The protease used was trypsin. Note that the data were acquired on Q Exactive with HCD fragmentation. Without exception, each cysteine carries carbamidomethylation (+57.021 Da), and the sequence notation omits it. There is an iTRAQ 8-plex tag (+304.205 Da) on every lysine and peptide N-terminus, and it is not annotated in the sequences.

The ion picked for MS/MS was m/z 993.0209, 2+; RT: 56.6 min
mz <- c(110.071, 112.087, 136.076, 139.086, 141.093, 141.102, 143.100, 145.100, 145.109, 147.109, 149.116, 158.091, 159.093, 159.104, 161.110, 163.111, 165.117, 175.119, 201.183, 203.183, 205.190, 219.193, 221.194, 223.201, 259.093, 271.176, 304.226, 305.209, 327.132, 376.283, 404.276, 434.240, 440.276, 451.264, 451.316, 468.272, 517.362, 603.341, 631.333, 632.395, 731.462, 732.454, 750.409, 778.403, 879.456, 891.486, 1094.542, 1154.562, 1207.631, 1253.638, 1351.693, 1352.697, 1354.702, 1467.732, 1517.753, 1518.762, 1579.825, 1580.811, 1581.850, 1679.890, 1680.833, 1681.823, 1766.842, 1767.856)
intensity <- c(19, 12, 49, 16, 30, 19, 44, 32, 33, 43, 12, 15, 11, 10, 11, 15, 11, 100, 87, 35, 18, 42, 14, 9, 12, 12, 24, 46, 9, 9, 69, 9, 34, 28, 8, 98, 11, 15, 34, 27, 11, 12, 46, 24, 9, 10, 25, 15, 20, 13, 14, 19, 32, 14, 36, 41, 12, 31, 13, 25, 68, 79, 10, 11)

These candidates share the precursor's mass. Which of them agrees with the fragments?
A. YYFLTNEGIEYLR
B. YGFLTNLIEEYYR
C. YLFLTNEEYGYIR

A fits best. Series b and y, matched ions: 12 for A, 3 for B and 4 for C.

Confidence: 0.99
Fragment annotation: y1 (175.12), y3 (451.26), y6 (750.41), y7 (879.46), y9 (1094.54), y10 (1207.63), y11 (1354.70), y12 (1517.75), b1 (468.27), b2 (631.33), b3 (778.40), b4 (891.49), y1-NH3 (158.09), y2-NH3 (271.18), y3-NH3 (434.24), a1 (440.28), a2 (603.34), imm(R-NH3) (112.09), imm(Y) (136.08), intact tag (305.21), y12 M+1 (1518.76)